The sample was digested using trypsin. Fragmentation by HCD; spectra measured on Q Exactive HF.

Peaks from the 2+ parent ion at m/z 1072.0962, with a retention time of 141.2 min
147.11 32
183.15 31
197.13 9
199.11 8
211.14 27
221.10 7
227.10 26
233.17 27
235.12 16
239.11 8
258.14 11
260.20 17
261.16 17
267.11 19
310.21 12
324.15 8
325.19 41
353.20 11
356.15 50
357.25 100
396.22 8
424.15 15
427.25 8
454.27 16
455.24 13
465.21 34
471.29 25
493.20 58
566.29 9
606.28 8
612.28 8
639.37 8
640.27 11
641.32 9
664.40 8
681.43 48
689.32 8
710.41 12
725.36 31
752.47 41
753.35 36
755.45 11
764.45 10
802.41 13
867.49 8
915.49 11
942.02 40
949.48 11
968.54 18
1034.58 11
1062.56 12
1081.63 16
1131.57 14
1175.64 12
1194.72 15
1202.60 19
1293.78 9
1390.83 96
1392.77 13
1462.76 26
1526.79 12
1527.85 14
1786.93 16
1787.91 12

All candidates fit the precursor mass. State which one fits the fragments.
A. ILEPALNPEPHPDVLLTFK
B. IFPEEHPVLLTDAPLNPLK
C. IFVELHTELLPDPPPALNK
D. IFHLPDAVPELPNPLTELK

Option: B; peptide: IFPEEHPVLLTDAPLNPLK.

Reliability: 99%
Identified fragments: 357.25 = y3, 1390.83 = y13, 493.20 = int PEEH, 356.15 = int PEE, 681.43 = y6, 325.19 = int PLN, 752.47 = y7, 942.02 = y17++, 753.35 = b6, 147.11 = y1, 183.15 = int PL-CO, 725.36 = a6, 211.14 = int PL, 233.17 = a2, 227.10 = int PE, 1462.76 = b13, 471.29 = y4, 267.11 = int EH, 968.54 = y9, 261.16 = b2, 260.20 = y2, 1786.93 = b16, 454.27 = y4-NH3, 1081.63 = y10, 235.12 = int HP, 1194.72 = y11, 1062.56 = b9, 1175.64 = b10, 310.21 = int PVL, 755.45 = y14-H2O++, 949.48 = b8, 764.45 = y14++, 1293.78 = y12, 197.13 = int PV, 239.11 = int EH-CO, 664.40 = y6-NH3, 199.11 = int PE-CO, 396.22 = int APLN, 867.49 = y8, 639.37 = int PVLLTD